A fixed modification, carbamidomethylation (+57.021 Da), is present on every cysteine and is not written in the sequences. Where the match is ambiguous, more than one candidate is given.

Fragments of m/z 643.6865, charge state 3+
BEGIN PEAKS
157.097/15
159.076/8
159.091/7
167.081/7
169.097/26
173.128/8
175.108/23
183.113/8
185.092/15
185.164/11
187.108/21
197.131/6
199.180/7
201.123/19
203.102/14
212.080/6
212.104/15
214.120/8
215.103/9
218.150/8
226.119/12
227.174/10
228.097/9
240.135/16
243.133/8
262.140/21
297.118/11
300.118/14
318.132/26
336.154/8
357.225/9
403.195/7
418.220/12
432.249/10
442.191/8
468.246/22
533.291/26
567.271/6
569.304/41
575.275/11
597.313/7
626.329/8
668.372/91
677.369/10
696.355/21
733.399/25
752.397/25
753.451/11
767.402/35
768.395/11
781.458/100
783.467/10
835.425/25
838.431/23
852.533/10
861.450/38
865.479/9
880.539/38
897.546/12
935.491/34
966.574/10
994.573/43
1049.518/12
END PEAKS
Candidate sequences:
1) SIRPDVIVNPAAYTAVDK - 99%
Modifications: none; Matched intensity: 57%; Backbone bonds with an ion: 13 of 17; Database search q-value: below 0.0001; From protein: dTDP-4-dehydrorhamnose reductase (rfbD, Q1LJR9); Species: Cupriavidus metallidurans; Order not fixed by the main ion series: S1-I2, P4-D5, A15-V16, D17-K18
Peak labels:
BEGIN PEAKS
157.097/15 none
159.076/8 none
159.091/7 none
167.081/7 none
169.097/26 internal PA
173.128/8 a2
175.108/23 none
183.113/8 b2-H2O
185.092/15 none
185.164/11 none
187.108/21 internal DV-CO
197.131/6 none
199.180/7 none
201.123/19 b2
203.102/14 none
212.080/6 none
212.104/15 internal NP
214.120/8 internal VN
215.103/9 internal DV
218.150/8 none
226.119/12 none
227.174/10 none
228.097/9 none
240.135/16 internal PAA
243.133/8 none
262.140/21 y2
297.118/11 none
300.118/14 none
318.132/26 none
336.154/8 internal AYT
357.225/9 b3
403.195/7 internal PAAY
418.220/12 none
432.249/10 y4
442.191/8 none
468.246/22 y9^2+
533.291/26 y5
567.271/6 none
569.304/41 b5
575.275/11 none
597.313/7 none
626.329/8 none
668.372/91 b6
677.369/10 none
696.355/21 y6
733.399/25 none
752.397/25 none
753.451/11 none
767.402/35 y7
768.395/11 none
781.458/100 b7
783.467/10 none
835.425/25 none
838.431/23 y8
852.533/10 none
861.450/38 none
865.479/9 none
880.539/38 none
897.546/12 none
935.491/34 y9
966.574/10 a9
994.573/43 b9
1049.518/12 y10
END PEAKS

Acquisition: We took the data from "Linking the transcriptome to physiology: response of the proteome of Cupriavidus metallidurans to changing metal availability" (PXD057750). Sample species: Cupriavidus metallidurans CH34. Experimental condition: medium: Tris-buffered mineral salt medium with sodium gluconate. The protease here was trypsin. Fragmentation was carried out by HCD, with Orbitrap Exploris 480 as the instrument.